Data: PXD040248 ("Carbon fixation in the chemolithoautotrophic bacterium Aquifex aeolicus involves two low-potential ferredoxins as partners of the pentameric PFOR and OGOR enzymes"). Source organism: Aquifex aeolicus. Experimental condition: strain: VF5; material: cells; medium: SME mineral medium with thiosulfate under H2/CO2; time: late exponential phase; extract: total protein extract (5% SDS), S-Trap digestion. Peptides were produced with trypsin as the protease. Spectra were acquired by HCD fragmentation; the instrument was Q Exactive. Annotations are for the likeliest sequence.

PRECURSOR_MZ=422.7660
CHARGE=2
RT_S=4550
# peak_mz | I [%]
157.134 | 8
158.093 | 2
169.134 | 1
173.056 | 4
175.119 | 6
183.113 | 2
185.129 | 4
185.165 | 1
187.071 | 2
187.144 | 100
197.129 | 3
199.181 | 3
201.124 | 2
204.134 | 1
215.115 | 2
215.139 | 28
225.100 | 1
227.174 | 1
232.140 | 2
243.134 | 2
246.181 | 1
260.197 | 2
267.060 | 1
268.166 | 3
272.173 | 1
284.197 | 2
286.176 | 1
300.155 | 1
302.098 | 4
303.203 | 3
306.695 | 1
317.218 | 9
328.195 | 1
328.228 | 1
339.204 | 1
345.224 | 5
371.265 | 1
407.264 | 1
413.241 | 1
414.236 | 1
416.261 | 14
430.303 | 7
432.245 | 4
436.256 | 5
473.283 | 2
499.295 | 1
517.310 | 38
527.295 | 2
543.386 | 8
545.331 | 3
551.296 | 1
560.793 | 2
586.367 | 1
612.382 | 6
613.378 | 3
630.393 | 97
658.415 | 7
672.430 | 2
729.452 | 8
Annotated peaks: 175.119 -> y1 +R, 232.140 -> y2 +G, 345.224 -> y3 +I, 416.261 -> y4 +A, 517.310 -> y5 +T, 630.393 -> y6 +L, 215.139 -> b2 +TI, 158.093 -> y1-NH3, 215.115 -> y2-NH3, 328.195 -> y3-NH3, 499.295 -> y5-H2O, 612.382 -> y6-H2O, 306.695 -> y6-H2O++, 197.129 -> b2-H2O, 187.144 -> a2, 157.134 -> internal AI-CO, 185.129 -> internal AI, 199.181 -> internal IL-CO, 227.174 -> internal IL, 268.166 -> internal LTA-H2O, 286.176 -> internal LTA
Candidates, best first:
* TILTAIGR, probability 99%
PTMs: none
Precursor mass error: -0.4 ppm
Matched intensity: 76%
Backbone bonds with an ion: 6 of 7
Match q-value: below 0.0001
Protein match: RNA-binding protein KhpA (khpA, O66524)
Species: Aquifex aeolicus
Order not fixed by the main ion series: T1-I2